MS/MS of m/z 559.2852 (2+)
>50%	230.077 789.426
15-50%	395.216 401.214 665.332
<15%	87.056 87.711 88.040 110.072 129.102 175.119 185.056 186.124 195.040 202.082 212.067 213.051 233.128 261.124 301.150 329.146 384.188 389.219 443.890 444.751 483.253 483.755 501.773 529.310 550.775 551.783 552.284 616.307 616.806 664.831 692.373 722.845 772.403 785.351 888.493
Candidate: DNVPYKPER
Confidence in the match: 0.99
Modifications: none; Elemental formula: C49H76N14O16; Monoisotopic mass: 1116.5564 Da; Precursor mass error: -0.5 ppm; Bond coverage: 7 of 8; From protein: Dipeptidyl-peptidase (PBR_0035, D8DXK2); Protein's organism: Segatella baroniae; Measured neutral mass: 1116.556 Da; Residues the ladder does not order: P7-E8
Peak annotations: 87.056 immonium N | 88.040 a1 | 175.119 y1 | 202.082 a2 | 212.067 b2-H2O | 213.051 b2-NH3 | 230.077 b2 | 233.128 int PY-CO | 261.124 int PY | 301.150 a3 | 329.146 b3 | 384.188 y3-NH3 | 389.219 int PYK | 395.216 y6²⁺ | 401.214 y3 | 444.751 y7²⁺ | 501.773 y8²⁺ | 529.310 y4 | 550.775 p-NH3²⁺ | 692.373 y5 | 772.403 y6-NH3 | 789.426 y6 | 888.493 y7

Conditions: The biological source of the sample is Segatella baroniae B14. Sample conditions: strain: B14; material: cells; medium: M2-B. The proteins were cleaved with trypsin. Spectra were acquired by HCD fragmentation; the instrument was Q Exactive HF.